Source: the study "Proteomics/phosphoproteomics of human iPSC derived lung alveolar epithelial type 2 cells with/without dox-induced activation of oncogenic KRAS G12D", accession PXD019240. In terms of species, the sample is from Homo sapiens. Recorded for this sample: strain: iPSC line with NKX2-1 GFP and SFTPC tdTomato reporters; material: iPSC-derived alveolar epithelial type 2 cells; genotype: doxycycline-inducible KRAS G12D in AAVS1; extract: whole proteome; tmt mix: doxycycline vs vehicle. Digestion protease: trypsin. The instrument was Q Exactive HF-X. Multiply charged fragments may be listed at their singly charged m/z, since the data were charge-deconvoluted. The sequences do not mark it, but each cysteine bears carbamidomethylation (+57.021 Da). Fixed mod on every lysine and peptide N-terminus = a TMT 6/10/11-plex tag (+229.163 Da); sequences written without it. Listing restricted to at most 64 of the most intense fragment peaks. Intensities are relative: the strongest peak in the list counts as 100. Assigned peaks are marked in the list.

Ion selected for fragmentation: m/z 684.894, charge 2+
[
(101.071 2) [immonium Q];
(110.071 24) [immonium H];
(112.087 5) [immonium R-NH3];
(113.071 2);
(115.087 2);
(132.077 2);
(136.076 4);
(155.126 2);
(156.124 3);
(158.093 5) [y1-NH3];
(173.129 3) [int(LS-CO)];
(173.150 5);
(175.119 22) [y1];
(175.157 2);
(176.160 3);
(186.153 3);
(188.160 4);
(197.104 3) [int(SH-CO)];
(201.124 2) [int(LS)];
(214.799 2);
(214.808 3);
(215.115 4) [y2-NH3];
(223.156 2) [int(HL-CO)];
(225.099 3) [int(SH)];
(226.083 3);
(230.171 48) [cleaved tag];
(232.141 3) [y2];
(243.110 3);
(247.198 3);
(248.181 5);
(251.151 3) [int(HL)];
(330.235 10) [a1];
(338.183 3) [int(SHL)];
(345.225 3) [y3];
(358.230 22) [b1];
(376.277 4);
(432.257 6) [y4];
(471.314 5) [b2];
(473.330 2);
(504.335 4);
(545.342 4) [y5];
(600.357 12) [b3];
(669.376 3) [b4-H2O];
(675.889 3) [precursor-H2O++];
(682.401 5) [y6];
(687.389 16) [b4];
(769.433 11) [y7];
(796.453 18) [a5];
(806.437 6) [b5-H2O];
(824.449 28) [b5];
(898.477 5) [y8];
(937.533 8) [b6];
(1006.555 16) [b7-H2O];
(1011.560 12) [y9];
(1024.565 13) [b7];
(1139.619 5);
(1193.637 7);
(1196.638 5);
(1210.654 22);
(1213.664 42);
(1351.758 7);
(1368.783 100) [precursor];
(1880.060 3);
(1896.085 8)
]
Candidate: QLESHLSLGR - confident, 99%
Chemical formula: C56[13C]4H102N17[15N]O18
Theoretical neutral mass: 1367.7724 Da
Matched intensity: 73%
Bond coverage: 9 of 9
Source protein: Peroxisomal membrane protein 11B (PEX11B, O96011)
Organism: Homo sapiens
Residues the ladder does not order: none